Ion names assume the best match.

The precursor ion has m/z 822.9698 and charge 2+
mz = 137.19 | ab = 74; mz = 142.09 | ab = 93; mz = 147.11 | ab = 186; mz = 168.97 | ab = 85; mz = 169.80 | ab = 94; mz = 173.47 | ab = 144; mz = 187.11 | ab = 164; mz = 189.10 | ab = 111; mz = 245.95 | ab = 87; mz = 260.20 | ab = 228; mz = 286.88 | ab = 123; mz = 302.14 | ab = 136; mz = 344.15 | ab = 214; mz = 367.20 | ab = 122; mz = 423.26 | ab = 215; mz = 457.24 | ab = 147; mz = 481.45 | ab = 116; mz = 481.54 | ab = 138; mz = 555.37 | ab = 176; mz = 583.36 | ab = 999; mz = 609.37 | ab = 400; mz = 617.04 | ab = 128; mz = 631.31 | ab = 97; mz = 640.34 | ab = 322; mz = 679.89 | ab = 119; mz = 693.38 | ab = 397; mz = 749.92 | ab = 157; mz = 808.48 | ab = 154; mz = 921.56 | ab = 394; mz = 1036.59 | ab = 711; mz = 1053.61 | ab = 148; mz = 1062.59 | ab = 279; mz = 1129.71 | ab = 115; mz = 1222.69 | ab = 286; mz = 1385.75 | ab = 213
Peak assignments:
147.11 y1
260.20 y2
423.26 y3
609.37 y4
1062.59 y8
583.36 b5
808.48 b7
921.56 b8
1036.59 b9
1222.69 b10
1385.75 b11
693.38 b11(2+)
749.92 b12(2+)
555.37 a5
302.14 DK[Carboxymethyl] internal
640.34 PQIDK[Carboxymethyl] internal
Proposed peptides:
- RIEAIPQIDK[Carboxymethyl]YLK	fair, 75%
- another sequence or form	speculative, 25%
Precursor neutral mass: 1643.925 Da

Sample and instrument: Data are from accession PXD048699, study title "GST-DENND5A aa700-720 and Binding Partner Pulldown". Sample: Rattus norvegicus. E18 rat brain lysate (Triton X-100) incubated with GST-fusion protein on beads, eluted in Laemmli buffer, stacking-gel band, DTT/iodoacetic acid, trypsin; C18 nanoLC 2 h gradient, Orbitrap Fusion, HCD data-dependent top speed. Digestion protease: trypsin. The measurements were made on Orbitrap Fusion.